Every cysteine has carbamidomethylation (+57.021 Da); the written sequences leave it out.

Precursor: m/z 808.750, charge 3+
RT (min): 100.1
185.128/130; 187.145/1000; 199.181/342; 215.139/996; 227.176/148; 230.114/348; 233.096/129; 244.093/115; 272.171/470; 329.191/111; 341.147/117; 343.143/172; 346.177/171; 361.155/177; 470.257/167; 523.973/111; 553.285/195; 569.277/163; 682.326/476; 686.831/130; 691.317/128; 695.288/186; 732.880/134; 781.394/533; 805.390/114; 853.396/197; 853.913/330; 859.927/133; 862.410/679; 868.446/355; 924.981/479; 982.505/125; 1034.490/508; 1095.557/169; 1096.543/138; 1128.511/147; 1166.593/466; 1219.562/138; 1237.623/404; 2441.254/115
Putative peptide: TLMTQIDGVNLAANSLVESGHPR via the M+1 peak
Chance of being right: 90%
Elemental formula: C102H171N31O35S
Cleavages seen: 12 of 22
Protein match: Spectrin beta chain, erythrocytic (SPTB, P11277)
Peaks accounted for: [(185.128, "int(LA)"), (187.145, "a(2)"), (215.139, "b(2)"), (230.114, "int(TQ)"), (233.096, "int(MT)"), (272.171, "y(2)"), (343.143, "int(MTQ-H2O)"), (346.177, "b(3)"), (361.155, "int(MTQ)"), (553.285, "y(5)"), (682.326, "y(6)"), (732.880, "y(14)++"), (781.394, "y(7)"), (859.927, "y(17)-NH3++"), (868.446, "y(17)++"), (924.981, "y(18)++"), (1095.557, "y(10)"), (1096.543, "y(21)-NH3++"), (1166.593, "y(11)"), (1237.623, "y(12)")]

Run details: Taxon: Homo sapiens. Sample details: material: cord blood-derived erythroid cells; fraction: SCX fraction 3; method: Q Exactive, label-free. Proteolysis was carried out with trypsin. Which fragmentation method? HCD.